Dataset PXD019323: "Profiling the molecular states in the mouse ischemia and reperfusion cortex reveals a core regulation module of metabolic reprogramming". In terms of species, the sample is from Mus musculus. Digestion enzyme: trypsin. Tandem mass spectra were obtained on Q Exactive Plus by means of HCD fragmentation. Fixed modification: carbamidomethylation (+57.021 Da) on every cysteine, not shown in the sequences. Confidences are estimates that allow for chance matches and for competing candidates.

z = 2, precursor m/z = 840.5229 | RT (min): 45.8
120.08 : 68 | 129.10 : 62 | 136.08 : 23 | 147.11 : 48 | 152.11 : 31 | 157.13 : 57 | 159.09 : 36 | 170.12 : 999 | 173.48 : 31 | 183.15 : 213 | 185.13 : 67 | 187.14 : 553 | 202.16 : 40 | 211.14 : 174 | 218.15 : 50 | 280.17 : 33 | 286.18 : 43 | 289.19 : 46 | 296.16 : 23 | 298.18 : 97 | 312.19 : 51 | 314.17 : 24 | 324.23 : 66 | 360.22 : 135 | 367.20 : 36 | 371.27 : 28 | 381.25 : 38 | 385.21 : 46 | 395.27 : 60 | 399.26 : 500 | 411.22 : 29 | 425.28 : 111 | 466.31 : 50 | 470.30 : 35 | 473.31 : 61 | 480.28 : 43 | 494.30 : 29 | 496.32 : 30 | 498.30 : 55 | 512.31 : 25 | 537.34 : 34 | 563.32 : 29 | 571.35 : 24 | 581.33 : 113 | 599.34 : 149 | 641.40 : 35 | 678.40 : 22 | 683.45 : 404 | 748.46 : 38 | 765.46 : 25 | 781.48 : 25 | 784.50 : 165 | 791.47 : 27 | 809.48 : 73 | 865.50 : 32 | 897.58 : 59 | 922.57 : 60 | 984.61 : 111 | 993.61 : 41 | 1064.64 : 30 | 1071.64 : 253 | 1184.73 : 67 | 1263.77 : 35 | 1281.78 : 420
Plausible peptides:
1) IAK(hib)PLSSLTPLIAAAK, fairly high, 90%
Modified residues: hydroxyisobutyrylation on K3
Precursor error: +4.7 ppm
Matched intensity: 61%
Bond coverage: 13 of 15
Taxon: Mus musculus
Neutral mass: 1679.031 Da
Order taken from the database: I1-A2, P10-L11
Peak labels: y1 = 147.11, y2 = 218.15, y3 = 289.19, y4 = 360.22, y5 = 473.31, y7 = 683.45, y8 = 784.50, y9 = 897.58, y10 = 984.61, y11 = 1071.64, y12 = 1184.73, y13 = 1281.78, y13++ = 641.40, y14++ = 748.46, b2 = 185.13, b3 = 399.26, y1-H2O = 129.10, y13-H2O = 1263.77, b3-H2O = 381.25, b7-H2O = 765.46, a2 = 157.13, a3 = 371.27, PL-CO internal = 183.15, PL internal = 211.14, PLS-H2O internal = 280.17, AK(hib) internal = 286.18, PLS internal = 298.18, K(hib)P internal = 312.19, PLI internal = 324.23, PLSS internal = 385.21, PLIA internal = 395.27, K(hib)PL internal = 425.28, PLIAA internal = 466.31, PLSSL internal = 498.30, K(hib)PLS internal = 512.31, PLIAAA internal = 537.34, PLSSLT internal = 599.34